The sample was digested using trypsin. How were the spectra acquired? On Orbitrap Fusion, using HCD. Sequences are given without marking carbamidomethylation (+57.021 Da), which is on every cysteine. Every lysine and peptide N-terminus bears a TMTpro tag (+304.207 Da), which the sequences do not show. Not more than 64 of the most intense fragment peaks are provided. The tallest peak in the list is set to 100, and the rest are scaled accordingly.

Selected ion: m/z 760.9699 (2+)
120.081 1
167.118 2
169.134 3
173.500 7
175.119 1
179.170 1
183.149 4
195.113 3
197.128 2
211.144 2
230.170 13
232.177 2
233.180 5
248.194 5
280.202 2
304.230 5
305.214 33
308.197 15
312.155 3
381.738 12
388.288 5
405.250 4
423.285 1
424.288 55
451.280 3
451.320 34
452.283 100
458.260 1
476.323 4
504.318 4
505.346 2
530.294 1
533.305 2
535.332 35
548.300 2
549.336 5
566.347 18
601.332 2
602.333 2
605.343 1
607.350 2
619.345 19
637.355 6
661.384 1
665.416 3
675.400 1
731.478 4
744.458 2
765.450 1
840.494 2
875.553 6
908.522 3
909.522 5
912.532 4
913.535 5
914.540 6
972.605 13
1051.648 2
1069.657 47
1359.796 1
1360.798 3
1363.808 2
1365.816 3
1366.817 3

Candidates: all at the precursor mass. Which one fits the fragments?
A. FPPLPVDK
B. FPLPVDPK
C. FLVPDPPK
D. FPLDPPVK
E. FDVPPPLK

Option: A; peptide: FPPLPVDK. Series b and y, matched ions: 10 for A, 7 for B, 4 for C, 6 for D and 4 for E.

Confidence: 99%
Annotation: {"120.081": "imm F", "167.118": "internal PP-CO", "169.134": "internal PV-CO", "183.149": "internal PL-CO", "195.113": "internal PP", "197.128": "internal PV", "211.144": "internal PL", "305.214": "whole tag", "308.197": "internal PPL", "312.155": "internal PVD", "381.738": "y4²⁺", "405.250": "internal PPLP", "424.288": "a1", "451.320": "y1", "452.283": "b1", "504.318": "internal PPLPV", "535.332": "y7²⁺", "549.336": "b2", "566.347": "y2", "619.345": "internal PPLPVD", "665.416": "y3", "744.458": "y4-H2O", "875.553": "y5", "972.605": "y6", "1051.648": "y7-H2O", "1069.657": "y7"}